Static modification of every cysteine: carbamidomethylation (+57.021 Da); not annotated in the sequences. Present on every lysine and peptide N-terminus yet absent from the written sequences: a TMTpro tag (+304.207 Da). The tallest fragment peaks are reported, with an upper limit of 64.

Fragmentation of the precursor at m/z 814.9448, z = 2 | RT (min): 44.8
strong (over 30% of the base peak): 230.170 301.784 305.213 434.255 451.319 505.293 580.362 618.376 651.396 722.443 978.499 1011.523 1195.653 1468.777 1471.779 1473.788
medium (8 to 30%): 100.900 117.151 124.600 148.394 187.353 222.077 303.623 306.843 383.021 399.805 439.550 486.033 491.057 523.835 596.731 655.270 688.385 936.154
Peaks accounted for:
| m/z | ion |
|---|---|
| 451.319 | y1 |
| 580.362 | y2 |
| 651.396 | y3 |
| 722.443 | y4 |
| 1011.523 | y6 |
| 434.255 | b1 |
| 505.293 | b2 |
| 618.376 | b3 |
| 978.499 | b6 |
| 305.213 | cleaved tag |
Likeliest peptide: EAICEAAEK
Match confidence: 0.99
Modifications: only the fixed ones
Elemental formula: C57[13C]14H119N13[15N]4O23S
Error: +0.9 ppm
Stretches of unproven order: C4-E5

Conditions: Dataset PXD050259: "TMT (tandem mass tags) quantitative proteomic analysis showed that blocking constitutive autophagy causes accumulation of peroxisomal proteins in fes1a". This one is from Arabidopsis thaliana. Sample conditions: material: seedlings; medium: MS solid medium. The enzyme used for digestion was trypsin. Setup: Q Exactive HF, HCD.